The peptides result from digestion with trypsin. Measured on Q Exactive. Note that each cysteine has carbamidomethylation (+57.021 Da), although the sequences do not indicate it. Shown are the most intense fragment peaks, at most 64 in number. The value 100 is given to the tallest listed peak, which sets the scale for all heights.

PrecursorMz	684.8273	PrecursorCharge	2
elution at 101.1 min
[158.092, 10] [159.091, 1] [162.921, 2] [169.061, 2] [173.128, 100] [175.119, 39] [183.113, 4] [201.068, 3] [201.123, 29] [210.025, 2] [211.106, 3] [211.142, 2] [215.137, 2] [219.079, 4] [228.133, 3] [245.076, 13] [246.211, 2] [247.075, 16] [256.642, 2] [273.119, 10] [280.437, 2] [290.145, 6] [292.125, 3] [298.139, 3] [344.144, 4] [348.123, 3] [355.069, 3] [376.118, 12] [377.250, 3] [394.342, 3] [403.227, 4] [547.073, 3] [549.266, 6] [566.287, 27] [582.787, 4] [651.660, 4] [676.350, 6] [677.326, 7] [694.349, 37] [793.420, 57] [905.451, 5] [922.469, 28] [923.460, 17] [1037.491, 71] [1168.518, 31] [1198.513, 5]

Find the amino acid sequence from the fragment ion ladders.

The precursor's neutral mass is 1367.640 Da, given m/z 684.8273 and charge 2+.

Reading from the C-terminal end, the y series starts at water plus a proton (19.018):
y1 175.119: +156.101 = R
y2 290.145: +115.026 = D
y3 403.227: +113.082 = L/I
y4 566.287: +163.060 = Y
y5 694.349: +128.062 = Q
y6 793.420: +99.071 = V
y7 922.469: +129.049 = E
y8 1037.491: +115.022 = D
y9 1168.518: +131.027 = M
Delta (MH+ - last y): 200.13 = tentatively L/I + S, or T + V, order unknown

These singly charged ions give only part of the sequence: [200.13]MDEVQYLDR. L = Leu or Ile.

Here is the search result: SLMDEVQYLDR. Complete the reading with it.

200.13 = SL (calculated 200.116)
Total: 1367.639 Da calculated, 1367.640 Da from the precursor.

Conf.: very high, 99%
What each peak is: a2 at 173.128, y8 at 1037.491, y6 at 793.420, y1 at 175.119, y5 at 694.349, y9 at 1168.518, b2 at 201.123, y7 at 922.469, y4 at 566.287, MD internal at 247.075, DE internal at 245.076, MDE internal at 376.118, y2-NH3 at 273.119, y1-NH3 at 158.092, y5-NH3 at 677.326, y2 at 290.145, y4-NH3 at 549.266, y5-H2O at 676.350, y7-NH3 at 905.451, MD-CO internal at 219.079, b2-H2O at 183.113, y3 at 403.227, DEV internal at 344.144, VQ internal at 228.133